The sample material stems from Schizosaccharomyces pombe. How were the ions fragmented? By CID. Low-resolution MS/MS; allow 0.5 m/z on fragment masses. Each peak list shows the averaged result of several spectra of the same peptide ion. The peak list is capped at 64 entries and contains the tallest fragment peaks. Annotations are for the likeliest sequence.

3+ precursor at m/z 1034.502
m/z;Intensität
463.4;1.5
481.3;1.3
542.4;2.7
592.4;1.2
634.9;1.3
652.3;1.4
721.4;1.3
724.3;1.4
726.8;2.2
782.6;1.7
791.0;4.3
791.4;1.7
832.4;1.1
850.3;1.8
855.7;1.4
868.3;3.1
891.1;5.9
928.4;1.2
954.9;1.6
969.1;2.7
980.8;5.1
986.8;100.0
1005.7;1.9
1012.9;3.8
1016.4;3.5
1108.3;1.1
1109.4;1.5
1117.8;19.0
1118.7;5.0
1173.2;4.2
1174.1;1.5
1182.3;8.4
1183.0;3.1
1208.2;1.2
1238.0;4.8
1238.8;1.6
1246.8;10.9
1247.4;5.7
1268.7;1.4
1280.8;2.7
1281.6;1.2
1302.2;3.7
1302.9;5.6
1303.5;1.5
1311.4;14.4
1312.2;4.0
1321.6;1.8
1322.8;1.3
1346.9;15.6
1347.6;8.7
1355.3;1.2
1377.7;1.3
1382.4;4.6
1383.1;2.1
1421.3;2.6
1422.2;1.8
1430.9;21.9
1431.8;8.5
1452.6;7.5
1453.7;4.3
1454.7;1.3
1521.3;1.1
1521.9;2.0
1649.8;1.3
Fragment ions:
542.4: y6+
1452.6: y14+
726.8: y14++
791.0: y15++
891.1: y17++
969.1: y19++
1012.9: y20++
1117.8: y22++
1182.3: y23++
1246.8: y24++
1311.4: y25++
1346.9: y26++
1382.4: y27++
1430.9: y28++
986.8: y29+++
868.3: b9+
1280.8: b25++
1421.3: b28++
1173.2: y23-H2O++
1302.2: y25-H2O++
1453.7: y14+ isotope
Likeliest peptide: SGPPAAEEEPISGVAEKPSPNEEEQPAIGGK (prob. 0.99)
Calculated monoisotopic mass: 3100.4837 Da